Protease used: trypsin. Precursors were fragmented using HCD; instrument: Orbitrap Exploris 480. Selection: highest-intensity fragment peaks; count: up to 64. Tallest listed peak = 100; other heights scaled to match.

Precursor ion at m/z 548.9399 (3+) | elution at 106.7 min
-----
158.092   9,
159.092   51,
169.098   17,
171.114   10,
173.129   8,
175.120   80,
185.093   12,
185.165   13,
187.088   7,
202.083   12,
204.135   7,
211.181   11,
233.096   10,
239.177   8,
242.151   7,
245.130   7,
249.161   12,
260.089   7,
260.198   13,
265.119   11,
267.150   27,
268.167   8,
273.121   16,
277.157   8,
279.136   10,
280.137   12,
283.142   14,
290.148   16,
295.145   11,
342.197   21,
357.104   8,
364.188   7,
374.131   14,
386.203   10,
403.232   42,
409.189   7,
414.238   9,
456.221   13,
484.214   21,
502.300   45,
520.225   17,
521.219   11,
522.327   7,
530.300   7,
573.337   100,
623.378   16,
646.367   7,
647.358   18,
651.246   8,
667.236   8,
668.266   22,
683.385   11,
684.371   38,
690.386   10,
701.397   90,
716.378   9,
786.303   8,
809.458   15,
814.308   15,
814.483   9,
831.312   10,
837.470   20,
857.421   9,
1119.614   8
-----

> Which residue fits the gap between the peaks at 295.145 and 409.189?
The gap comes to 114.044. The residue that fits is asparagine (N), residue mass 114.043.

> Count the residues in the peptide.
A total of 14 residues.

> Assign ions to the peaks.
y1 175.120
y2 290.148
y3 403.232
y4 502.300
y5 573.337
y6 701.397
y7 814.483
b2 295.145
b3 409.189
b6 668.266
y1-NH3 158.092
y2-NH3 273.121
y3-NH3 386.203
y6-H2O 683.385
y6-NH3 684.371
y6-H2O 2+ 342.197
b6-NH3 651.246
b7-NH3 814.308
a2 267.150
internal-AV 171.114
internal-NS 202.083
internal-IQ 242.151
internal-YI-CO 249.161
internal-SGD 260.089
internal-YI 277.157
internal-NSGD 374.131

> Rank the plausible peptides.
FFNSGDYIQAVLDR
Match probability: 99%

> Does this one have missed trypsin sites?
The peptide contains none.